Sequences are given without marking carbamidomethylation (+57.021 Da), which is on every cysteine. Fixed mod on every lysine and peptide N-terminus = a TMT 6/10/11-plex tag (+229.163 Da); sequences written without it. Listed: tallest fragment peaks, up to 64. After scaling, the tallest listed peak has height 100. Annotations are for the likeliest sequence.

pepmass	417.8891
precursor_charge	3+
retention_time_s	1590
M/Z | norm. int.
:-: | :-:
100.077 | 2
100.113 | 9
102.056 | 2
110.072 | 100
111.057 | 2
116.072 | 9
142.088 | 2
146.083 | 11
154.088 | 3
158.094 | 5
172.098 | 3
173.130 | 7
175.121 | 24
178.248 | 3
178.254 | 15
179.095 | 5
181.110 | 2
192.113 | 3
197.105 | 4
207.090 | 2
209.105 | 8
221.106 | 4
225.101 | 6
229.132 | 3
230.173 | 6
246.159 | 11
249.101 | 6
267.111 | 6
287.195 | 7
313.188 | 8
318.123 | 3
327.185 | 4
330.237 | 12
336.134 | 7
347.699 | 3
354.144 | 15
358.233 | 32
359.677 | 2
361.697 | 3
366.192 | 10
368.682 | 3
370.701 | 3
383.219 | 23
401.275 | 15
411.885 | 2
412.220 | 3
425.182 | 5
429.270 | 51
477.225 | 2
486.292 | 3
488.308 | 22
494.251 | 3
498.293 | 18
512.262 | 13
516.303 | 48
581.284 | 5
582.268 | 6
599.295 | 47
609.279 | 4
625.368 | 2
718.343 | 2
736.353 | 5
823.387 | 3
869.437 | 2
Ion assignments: {"175.12": "y1", "246.16": "y2", "383.22": "y3", "192.11": "y3 2+", "512.26": "y4", "599.30": "y5", "736.35": "y6", "368.68": "y6 2+", "823.39": "y7", "287.20": "b1", "358.23": "b2", "429.27": "b3", "516.30": "b4", "327.19": "b5 2+", "370.70": "b6 2+", "869.44": "b7", "158.09": "y1-NH3", "229.13": "y2-NH3", "366.19": "y3-NH3", "494.25": "y4-H2O", "581.28": "y5-H2O", "582.27": "y5-NH3", "718.34": "y6-H2O", "359.68": "y6-H2O 2+", "498.29": "b4-H2O", "361.70": "b6-H2O 2+", "330.24": "a2", "401.28": "a3", "488.31": "a4", "411.89": "precursor-H2O 3+", "181.11": "HA-CO internal", "197.11": "SH-CO internal", "207.09": "SH-H2O internal", "209.11": "HA internal", "225.10": "SH internal", "249.10": "EH-H2O internal", "267.11": "EH internal", "336.13": "HSE-H2O internal", "354.14": "HSE internal", "425.18": "SEHA internal", "102.06": "imm E", "110.07": "imm H", "230.17": "whole tag", "412.22": "precursor-H2O 3+ isotope"}
Best match: GAASHSEHAR
Certainty: 99%
PTMs: only the fixed ones; Precursor mass error: +10.8 ppm; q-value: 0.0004; Protein's organism: Desulfitobacterium hafniense; Peptide ends: one end was not made by the enzyme; Order not shown by the fragments: none

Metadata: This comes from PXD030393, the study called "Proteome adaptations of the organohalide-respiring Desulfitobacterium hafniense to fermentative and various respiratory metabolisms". Species of origin: Desulfitobacterium hafniense DCB-2. The sample: strain: DCB-2; material: cells; extract: OFF-Gel peptide fraction; fraction: 10. Proteolysis was carried out with trypsin. Mass spectrometer: Orbitrap Fusion Lumos. Fragmentation method: HCD.